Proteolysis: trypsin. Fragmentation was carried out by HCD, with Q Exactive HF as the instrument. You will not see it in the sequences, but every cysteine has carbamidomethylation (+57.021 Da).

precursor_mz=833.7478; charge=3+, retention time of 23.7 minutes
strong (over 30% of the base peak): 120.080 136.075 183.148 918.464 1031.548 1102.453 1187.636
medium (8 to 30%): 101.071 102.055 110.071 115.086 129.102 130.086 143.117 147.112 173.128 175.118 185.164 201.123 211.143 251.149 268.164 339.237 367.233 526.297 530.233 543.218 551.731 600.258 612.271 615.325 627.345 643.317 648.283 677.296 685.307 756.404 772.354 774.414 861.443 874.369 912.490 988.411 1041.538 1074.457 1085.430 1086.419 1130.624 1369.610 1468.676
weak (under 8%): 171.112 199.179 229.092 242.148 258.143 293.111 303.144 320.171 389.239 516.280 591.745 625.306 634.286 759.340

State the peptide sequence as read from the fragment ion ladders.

With a charge of 3+, the precursor at m/z 833.7478 amounts to 2498.222 Da as a neutral molecule.

Stepping through the y ions from the C-terminus, beginning from water plus a proton (19.018):
y1 147.112: +128.094 = K
y3 389.239: +242.127 = a gap consistent with E + L/I, or K + N
y4 526.297: +137.058 = H
y5 627.345: +101.048 = T
y6 774.414: +147.069 = F
y7 861.443: +87.029 = S
y8 918.464: +57.021 = G
y9 1031.548: +113.084 = L/I
y10 1130.624: +99.076 = V
y11 1187.636: +57.012 = G
The whole peptide (MH+) lies 1311.59 above the last y ion, matching a gap, not read here

From the N-terminus, the b series, with one proton (1.007) as its origin:
b2 320.171: +319.164 = a gap consistent with R + Y
b4 612.271: +292.100 = a gap consistent with E + Y
b5 759.340: +147.069 = F
b6 874.369: +115.029 = D
b7 988.411: +114.042 = N
b8 1102.453: +114.042 = N
b(n) 1369.610: +267.157 = a gap, not read here
b(n) 1468.676: +99.066 = V

b 1102.453 plus y 1187.636 differs from the neutral mass plus two protons by 210.15 = a gap consistent with L/I + P

That gives <gap 319.164><gap 292.100>FDNN<gap 210.15>GVLGSFTH<gap 242.127>K; these steps do not settle the rest. Any L could be I.

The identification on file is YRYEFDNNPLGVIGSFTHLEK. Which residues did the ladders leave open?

The gap of 319.164 is YR, calculated 319.164.
The gap of 292.100 is YE, calculated 292.106.
The gap of 210.15 is PL, calculated 210.137.
The gap of 242.127 is LE, calculated 242.127.
Calculated mass 2498.223 Da; observed 2498.222 Da.

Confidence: 99%
Explained peaks: 147.11: y1 | 389.24: y3 | 526.30: y4 | 627.35: y5 | 774.41: y6 | 861.44: y7 | 918.46: y8 | 1031.55: y9 | 516.28: y9(2+) | 1130.62: y10 | 1187.64: y11 | 756.40: y14(2+) | 320.17: b2 | 612.27: b4 | 759.34: b5 | 874.37: b6 | 988.41: b7 | 1102.45: b8 | 551.73: b8(2+) | 600.26: b9(2+) | 1369.61: b11 | 685.31: b11(2+) | 1468.68: b12 | 129.10: y1-H2O | 130.09: y1-NH3 | 258.14: y2-H2O | 303.14: b2-NH3 | 1085.43: b8-NH3 | 543.22: b8-NH3(2+) | 591.75: b9-NH3(2+) | 648.28: b10-NH3(2+) | 1074.46: a8 | 143.12: LG-CO internal | 171.11: LG internal | 183.15: PL-CO internal | 211.14: PL internal | 229.09: NN internal | 251.15: HL internal | 268.16: PLG internal | 293.11: YE internal | 367.23: PLGV internal | 102.06: imm(E) | 110.07: imm(H) | 120.08: imm(F) | 136.08: imm(Y)